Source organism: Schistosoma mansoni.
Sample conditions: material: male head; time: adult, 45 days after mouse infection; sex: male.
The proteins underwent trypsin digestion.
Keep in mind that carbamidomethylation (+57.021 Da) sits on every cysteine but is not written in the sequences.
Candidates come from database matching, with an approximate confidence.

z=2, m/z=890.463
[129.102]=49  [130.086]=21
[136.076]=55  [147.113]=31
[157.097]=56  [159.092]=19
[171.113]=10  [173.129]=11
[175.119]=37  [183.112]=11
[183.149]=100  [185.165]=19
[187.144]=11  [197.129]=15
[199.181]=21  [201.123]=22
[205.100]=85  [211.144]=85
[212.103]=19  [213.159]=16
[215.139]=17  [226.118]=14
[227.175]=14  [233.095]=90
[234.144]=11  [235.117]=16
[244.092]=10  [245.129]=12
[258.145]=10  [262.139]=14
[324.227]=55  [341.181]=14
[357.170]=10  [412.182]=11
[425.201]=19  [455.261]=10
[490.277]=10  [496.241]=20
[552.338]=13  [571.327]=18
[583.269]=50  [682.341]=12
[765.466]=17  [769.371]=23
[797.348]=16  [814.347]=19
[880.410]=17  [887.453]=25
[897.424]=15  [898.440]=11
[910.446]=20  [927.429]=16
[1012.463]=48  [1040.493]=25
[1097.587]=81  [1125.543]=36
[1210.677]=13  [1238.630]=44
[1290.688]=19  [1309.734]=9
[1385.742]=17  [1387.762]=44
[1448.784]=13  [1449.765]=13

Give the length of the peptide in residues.
The peptide is 16 residues long.

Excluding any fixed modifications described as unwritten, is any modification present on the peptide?
No, none to report.

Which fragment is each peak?
147.113 is y1 +K, 262.139 is y2 +D, 425.201 is y3 +Y, 496.241 is y4 +A, 583.269 is y5 +S, 682.341 is y6 +V, 769.371 is y7 +S, 897.424 is y8 +Q, 1012.463 is y9 +D, 1125.543 is y10 +I, 1238.630 is y11 +L, 1448.784 is y13 +PI, 233.095 is b2 +TM, 129.102 is y1-H2O, 130.086 is y1-NH3, 880.410 is y8-NH3, 205.100 is a2, 258.145 is internal VSA, 324.227 is internal PIL, 552.338 is internal PILID, 136.076 is Y immonium

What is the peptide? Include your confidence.
TMVPILIDQSVSAYDK 0.99

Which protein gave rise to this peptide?
Putative syntaxin binding protein-1,2,3 (A0A3Q0KLU6), residues 386 to 401; number of other genes with the same peptide: 1.